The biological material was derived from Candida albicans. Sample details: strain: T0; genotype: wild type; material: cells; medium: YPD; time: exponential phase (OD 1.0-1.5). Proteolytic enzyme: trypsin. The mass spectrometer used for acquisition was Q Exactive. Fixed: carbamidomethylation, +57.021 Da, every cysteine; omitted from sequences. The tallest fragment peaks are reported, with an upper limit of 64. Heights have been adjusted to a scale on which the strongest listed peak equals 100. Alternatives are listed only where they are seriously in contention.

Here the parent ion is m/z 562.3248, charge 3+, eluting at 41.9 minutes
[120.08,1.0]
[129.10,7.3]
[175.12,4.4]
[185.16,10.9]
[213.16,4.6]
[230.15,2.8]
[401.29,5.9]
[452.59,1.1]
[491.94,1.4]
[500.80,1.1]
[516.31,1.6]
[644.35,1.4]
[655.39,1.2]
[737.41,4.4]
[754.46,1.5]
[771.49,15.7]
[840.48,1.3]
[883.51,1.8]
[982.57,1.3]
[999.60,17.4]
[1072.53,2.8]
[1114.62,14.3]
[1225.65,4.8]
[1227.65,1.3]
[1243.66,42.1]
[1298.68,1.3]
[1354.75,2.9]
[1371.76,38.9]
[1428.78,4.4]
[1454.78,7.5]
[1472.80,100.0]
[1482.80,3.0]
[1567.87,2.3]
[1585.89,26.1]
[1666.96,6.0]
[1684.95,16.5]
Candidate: VLTKEDVEVRDILR [almost certain]
PTMs: none | Formula: C73H129N21O24 | Theoretical neutral mass: 1683.9519 Da | Precursor mass error: +0.4 ppm | Share of listed intensity explained: 89% | Source protein: Large ribosomal subunit protein uL4m (YML6, A0A1D8PQQ9) | Protein's organism: Candida albicans | Observed mass: 1683.953 Da
Labelled peaks:
[120.08,1.0] n/a
[129.10,7.3] n/a
[175.12,4.4] y1
[185.16,10.9] a2
[213.16,4.6] b2
[230.15,2.8] internal TK
[401.29,5.9] y3
[452.59,1.1] n/a
[491.94,1.4] n/a
[500.80,1.1] n/a
[516.31,1.6] y4
[644.35,1.4] n/a
[655.39,1.2] y5-NH3
[737.41,4.4] n/a
[754.46,1.5] y6-NH3
[771.49,15.7] y6
[840.48,1.3] n/a
[883.51,1.8] y7-NH3
[982.57,1.3] y8-NH3
[999.60,17.4] y8
[1072.53,2.8] n/a
[1114.62,14.3] y9
[1225.65,4.8] y10-H2O
[1227.65,1.3] n/a
[1243.66,42.1] y10
[1298.68,1.3] n/a
[1354.75,2.9] n/a
[1371.76,38.9] y11
[1428.78,4.4] n/a
[1454.78,7.5] y12-H2O
[1472.80,100.0] y12
[1482.80,3.0] n/a
[1567.87,2.3] y13-H2O
[1585.89,26.1] y13
[1666.96,6.0] n/a
[1684.95,16.5] precursor